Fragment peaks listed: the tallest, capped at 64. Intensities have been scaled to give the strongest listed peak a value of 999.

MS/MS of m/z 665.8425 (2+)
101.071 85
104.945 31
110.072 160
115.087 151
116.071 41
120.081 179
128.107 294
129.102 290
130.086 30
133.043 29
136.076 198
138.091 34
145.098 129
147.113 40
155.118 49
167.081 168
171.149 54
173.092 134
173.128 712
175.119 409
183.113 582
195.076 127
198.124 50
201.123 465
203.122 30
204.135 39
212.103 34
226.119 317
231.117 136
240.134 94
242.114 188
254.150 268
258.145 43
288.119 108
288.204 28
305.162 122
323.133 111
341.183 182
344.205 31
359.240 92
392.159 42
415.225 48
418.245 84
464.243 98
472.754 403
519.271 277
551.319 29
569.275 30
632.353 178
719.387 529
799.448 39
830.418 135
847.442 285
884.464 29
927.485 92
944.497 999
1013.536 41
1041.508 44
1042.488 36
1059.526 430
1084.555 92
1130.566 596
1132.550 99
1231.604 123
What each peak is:
ion	m/z
immonium Q	101.071
immonium C(cam)	133.043
internal-TA-CO	145.098
internal-TA	173.092
a2	173.128
y1	175.119
b2-H2O	183.113
internal-PQ-CO	198.124
b2	201.123
internal-PQ	226.119
b3-H2O	254.150
internal-TAS[+27.9949]	288.119
y2	288.204
y3	359.240
y7-H2O 2+	415.225
y8-NH3 2+	464.243
y8 2+	472.754
y4	519.271
y5	632.353
y6	719.387
y7-NH3	830.418
y7	847.442
y8	944.497
y9-H2O	1041.508
y9-NH3	1042.488
y9	1059.526
y10	1130.566
y11	1231.604
Call: VTAS[+27.9949]PQSLC[+57.0215]ALR (very likely, 90%)
PTMs: formylation on S4 and carbamidomethylation on C9
Molecular formula: C55H95N17O19S
Theoretical neutral mass: 1329.6711 Da
Mass error: -0.5 ppm
Share of listed intensity explained: 69%
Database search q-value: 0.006
Protein: Alpha-2-macroglobulin (A2M, Q7SIH1)
Residues: 587-598
Taxon: Bos taurus
Precursor neutral mass: 1329.670 Da

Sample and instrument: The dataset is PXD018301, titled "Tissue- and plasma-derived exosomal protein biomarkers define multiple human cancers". The study covers Homo sapiens and Mus musculus. The study profiles the proteome of exosomes and exomeres from cancer cell lines, tissue explants, plasma and other bodily fluids to find pan-exosome markers and cancer-specific exosomal protein biomarkers. Recorded for this sample: material: exosomes from cell culture supernatant; extract: sequential ultracentrifugation, tryptic digest. Digestion enzyme: trypsin. Fragmentation type: HCD.